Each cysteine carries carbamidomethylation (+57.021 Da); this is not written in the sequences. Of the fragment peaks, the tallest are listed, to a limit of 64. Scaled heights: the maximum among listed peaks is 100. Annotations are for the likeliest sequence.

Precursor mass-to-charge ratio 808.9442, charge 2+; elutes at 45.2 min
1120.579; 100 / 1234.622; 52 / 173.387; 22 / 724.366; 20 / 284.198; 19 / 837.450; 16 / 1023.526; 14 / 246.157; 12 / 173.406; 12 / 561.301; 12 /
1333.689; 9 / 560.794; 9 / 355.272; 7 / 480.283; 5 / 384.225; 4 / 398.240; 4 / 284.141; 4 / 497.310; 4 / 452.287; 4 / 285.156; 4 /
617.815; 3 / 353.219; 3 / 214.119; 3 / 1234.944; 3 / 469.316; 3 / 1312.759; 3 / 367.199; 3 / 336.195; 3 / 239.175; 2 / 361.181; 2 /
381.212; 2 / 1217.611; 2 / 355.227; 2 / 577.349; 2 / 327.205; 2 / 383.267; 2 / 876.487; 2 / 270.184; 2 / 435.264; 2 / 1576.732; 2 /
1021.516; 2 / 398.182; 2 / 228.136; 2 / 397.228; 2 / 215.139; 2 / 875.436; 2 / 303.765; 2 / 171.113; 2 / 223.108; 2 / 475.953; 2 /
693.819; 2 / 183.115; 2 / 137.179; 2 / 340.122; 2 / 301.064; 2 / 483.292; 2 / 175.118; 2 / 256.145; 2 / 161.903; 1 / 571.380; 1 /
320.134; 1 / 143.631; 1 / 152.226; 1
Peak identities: 175.118: y(1) | 246.157: y(2) | 361.181: y(3) | 561.301: y(5) | 724.366: y(6) | 837.450: y(7) | 1023.526: y(8) | 1120.579: y(9) | 560.794: y(9)++ | 1234.622: y(10) | 617.815: y(10)++ | 1333.689: y(11) | 171.113: b(2) | 284.198: b(3) | 383.267: b(4) | 497.310: b(5) | 1217.611: y(10)-NH3 | 480.283: b(5)-NH3 | 355.272: a(4) | 469.316: a(5) | 214.119: int VN | 256.145: int PW-CO | 270.184: int GLV | 284.141: int PW | 327.205: int LVN | 384.225: int GLVN | 397.228: int PWL | 398.182: int NPW
Interpretation: LGLVNPWLYSLDAR
Certainty: secure
Modified residues: none
Calculated mass: 1615.8722 Da
Mass error: +1.0 ppm
Explained intensity: 75%
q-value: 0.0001
Protein match: Pseudomonalisin (pcp2, A0A0D8FUU4)
Residues: 504-517
Protein's organism: Ferrimicrobium acidiphilum

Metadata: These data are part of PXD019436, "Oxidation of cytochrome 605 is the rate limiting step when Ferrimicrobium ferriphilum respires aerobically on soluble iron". Sample origin: Ferrimicrobium acidiphilum DSM 19497. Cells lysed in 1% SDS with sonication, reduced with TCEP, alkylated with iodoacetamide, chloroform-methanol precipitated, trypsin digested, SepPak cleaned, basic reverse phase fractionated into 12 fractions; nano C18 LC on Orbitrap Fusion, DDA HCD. Sample details: run type: fraction series; strain: DSM 19497; material: cells; fraction: basic reverse phase fraction 05. Protein cleavage by trypsin. Fragmentation was carried out by HCD, with Orbitrap Fusion as the instrument.